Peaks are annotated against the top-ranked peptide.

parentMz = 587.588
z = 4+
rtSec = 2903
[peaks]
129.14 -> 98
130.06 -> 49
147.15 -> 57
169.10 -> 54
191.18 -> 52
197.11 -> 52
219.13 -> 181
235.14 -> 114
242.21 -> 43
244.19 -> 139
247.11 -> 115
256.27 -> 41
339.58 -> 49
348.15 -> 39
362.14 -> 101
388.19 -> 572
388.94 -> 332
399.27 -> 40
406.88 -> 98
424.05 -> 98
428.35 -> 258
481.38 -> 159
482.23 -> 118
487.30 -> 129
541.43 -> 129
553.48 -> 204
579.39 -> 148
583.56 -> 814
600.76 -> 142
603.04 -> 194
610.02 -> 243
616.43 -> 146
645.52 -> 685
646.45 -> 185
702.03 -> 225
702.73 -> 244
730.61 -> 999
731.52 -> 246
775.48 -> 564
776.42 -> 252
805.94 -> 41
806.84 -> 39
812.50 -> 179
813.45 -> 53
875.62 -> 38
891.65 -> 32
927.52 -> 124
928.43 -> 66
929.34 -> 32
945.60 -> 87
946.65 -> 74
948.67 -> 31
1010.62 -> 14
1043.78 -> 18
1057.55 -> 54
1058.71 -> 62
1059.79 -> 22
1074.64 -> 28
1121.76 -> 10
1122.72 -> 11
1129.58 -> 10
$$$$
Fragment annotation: 147.15 -> y1+, 244.19 -> y2+, 428.35 -> y4+, 541.43 -> y5+, 775.48 -> y7+, 388.19 -> y7++, 945.60 -> y9+, 1058.71 -> y10+, 1129.58 -> y11+, 805.94 -> y16++, 948.67 -> y19++, 256.27 -> b2+, 481.38 -> b9++, 553.48 -> b11++, 610.02 -> b12++, 645.52 -> b13++, 702.03 -> b14++, 730.61 -> b15++, 927.52 -> y9-H2O+, 600.76 -> y18+++ or b12-H2O++, 583.56 -> precursor-H2O++++, 776.42 -> y7+ iso1, 928.43 -> y9-H2O+ iso1, 1059.79 -> y10+ iso1
Peptide call: RVPVPTSHSGSLALGLPHLPSPK - near certain
PTMs: none; Formula: C106H175N31O29; Calculated mass: 2346.3172 Da; Bond coverage: 14 of 22; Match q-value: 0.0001; Residues the ladder does not order: R1-V2, P3-V4, P5-S7, H8-S9, G10-S11, P17-H18, P20-S21

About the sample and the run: Species sampled: Mus musculus. Experimental condition: strain: Swiss; material: brain synaptic membrane fraction; time: postnatal day 15; extract: immunoprecipitation, on-bead tryptic digest. Peptides were produced with trypsin as the protease. The instrument in this experiment was Orbitrap Fusion Lumos; ions were fragmented by HCD. Expect fragment mass errors of up to 0.5 m/z.